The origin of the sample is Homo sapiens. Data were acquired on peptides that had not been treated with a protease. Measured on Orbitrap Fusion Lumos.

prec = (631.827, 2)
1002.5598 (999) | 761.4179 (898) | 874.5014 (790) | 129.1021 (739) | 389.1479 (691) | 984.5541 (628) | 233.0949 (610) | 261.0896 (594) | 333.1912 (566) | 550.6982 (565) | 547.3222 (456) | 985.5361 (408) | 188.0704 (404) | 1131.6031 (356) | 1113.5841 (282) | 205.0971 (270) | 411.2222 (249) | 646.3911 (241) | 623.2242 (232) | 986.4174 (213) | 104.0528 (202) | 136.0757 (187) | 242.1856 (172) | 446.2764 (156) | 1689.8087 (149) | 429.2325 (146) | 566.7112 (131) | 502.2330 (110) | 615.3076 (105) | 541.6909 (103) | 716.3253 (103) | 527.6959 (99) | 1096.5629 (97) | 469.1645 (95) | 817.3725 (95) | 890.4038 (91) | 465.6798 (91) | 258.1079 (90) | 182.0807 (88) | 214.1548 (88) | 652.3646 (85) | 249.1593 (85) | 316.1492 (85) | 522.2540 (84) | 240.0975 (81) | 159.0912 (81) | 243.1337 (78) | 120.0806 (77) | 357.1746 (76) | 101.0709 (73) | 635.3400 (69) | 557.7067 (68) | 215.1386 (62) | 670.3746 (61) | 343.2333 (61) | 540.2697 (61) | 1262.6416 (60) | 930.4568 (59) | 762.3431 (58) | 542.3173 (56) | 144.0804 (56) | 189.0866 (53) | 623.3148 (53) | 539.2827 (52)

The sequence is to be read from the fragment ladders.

The precursor, m/z 631.827 with charge state 2+, has neutral mass 1261.639 Da.

y-ion ladder, read starting at the C-terminus, from H2O plus a proton (19.018):
y1 205.0971: +186.0793 = W
y2 333.1912: +128.0941 = K
y3 446.2764: +113.0852 = L/I
y4 547.3222: +101.0458 = T
y5 646.3911: +99.0689 = V
y6 761.4179: +115.0268 = D
y7 874.5014: +113.0835 = L/I
y8 1002.5598: +128.0584 = Q
y9 1131.6031: +129.0433 = E
End of the y ladder to MH+: 131.04 = M

For the b series, read from the N-terminus and start from a proton (1.007):
b2 261.0896: +260.0823 = a gap that may be E + M (this step gives no order)
b3 389.1479: +128.0583 = Q
b4 502.2330: +113.0851 = L/I
b6 716.3253: +214.0923 = a gap that may be D + V (this step gives no order)
b7 817.3725: +101.0472 = T
b8 930.4568: +113.0843 = L/I
Whole peptide (MH+, less water) minus the last b ion: 314.18 = a gap that may be K + W (this step gives no order)

The matching peptide is MEQIDVTLKW; 1261.638 Da is its calculated mass. The masses do not tell L from I, so that choice is not read from the ladders.

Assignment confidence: 99%
Ion assignments: [(101.0709, "imm(Q)"), (104.0528, "imm(M)"), (159.0912, "imm(W)"), (205.0971, "y1"), (215.1386, "int. TL"), (233.0949, "a2"), (240.0975, "int. EQ-18"), (242.1856, "int. LK"), (258.1079, "int. EQ"), (261.0896, "b2"), (316.1492, "int. DVT"), (333.1912, "y2"), (343.2333, "int. TLK"), (357.1746, "int. QID"), (389.1479, "b3"), (429.2325, "int. IDVT"), (446.2764, "y3"), (502.2330, "b4"), (547.3222, "y4"), (623.3148, "precursor-17^2"), (646.3911, "y5"), (716.3253, "b6"), (761.4179, "y6"), (817.3725, "b7"), (874.5014, "y7"), (930.4568, "b8"), (984.5541, "y8-18"), (985.5361, "y8-17"), (1002.5598, "y8"), (1113.5841, "y9-18"), (1131.6031, "y9"), (1262.6416, "precursor")]